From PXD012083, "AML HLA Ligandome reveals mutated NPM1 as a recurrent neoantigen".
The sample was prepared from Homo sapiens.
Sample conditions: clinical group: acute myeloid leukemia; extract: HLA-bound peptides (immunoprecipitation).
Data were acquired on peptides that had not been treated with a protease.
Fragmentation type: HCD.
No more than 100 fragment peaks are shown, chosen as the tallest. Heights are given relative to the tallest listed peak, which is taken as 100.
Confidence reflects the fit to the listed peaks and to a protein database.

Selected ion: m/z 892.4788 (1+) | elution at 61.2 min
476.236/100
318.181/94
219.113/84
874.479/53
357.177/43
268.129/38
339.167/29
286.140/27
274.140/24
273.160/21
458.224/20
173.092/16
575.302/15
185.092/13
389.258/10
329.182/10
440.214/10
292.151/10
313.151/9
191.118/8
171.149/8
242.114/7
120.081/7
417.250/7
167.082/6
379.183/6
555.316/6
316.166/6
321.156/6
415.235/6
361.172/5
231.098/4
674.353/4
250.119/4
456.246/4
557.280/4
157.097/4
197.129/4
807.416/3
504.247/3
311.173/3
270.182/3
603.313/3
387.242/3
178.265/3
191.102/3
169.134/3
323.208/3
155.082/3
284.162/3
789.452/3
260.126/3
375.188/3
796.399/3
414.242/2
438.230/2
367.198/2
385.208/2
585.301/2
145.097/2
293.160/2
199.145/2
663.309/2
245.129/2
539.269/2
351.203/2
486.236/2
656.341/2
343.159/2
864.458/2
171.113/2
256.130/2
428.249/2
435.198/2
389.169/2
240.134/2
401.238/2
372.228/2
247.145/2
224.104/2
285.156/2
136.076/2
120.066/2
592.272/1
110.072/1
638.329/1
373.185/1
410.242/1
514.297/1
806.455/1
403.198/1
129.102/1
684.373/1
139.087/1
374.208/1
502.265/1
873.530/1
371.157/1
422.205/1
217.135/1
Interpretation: FAVVPSTAT (very high)
Modifications: none
Chemical formula: C41H65N9O13
Monoisotopic mass: 891.4702 Da
Mass error: +1.5 ppm
Matched intensity: 68%
From protein: Calsyntenin-1 (CLSTN1, O94985)
Protein positions: 853-861
Taxon: Homo sapiens
Measured neutral mass: 891.472 Da
Order not shown by the fragments: F1-A2
Fragment annotation:
120.066 y1
120.081 immonium F
157.097 int(PS-CO)
167.082 int(PS-H2O)
169.134 int(VP-CO)
171.113 int(AV)
171.149 int(VV-CO)
173.092 y2-H2O
185.092 int(PS)
191.102 y2
191.118 a2
197.129 int(VP)
199.145 int(VV)
219.113 b2
242.114 int(STA-H2O)
260.126 int(STA)
268.129 int(PST-H2O)
270.182 int(AVV)
274.140 y3-H2O
284.162 int(VPS)
286.140 int(PST)
292.151 y3
318.181 b3
357.177 int(PSTA)
361.172 y4-H2O
379.183 y4
385.208 int(VPST)
389.258 a4
417.250 b4
458.224 y5-H2O
476.236 y5
575.302 y6
684.373 b7-H2O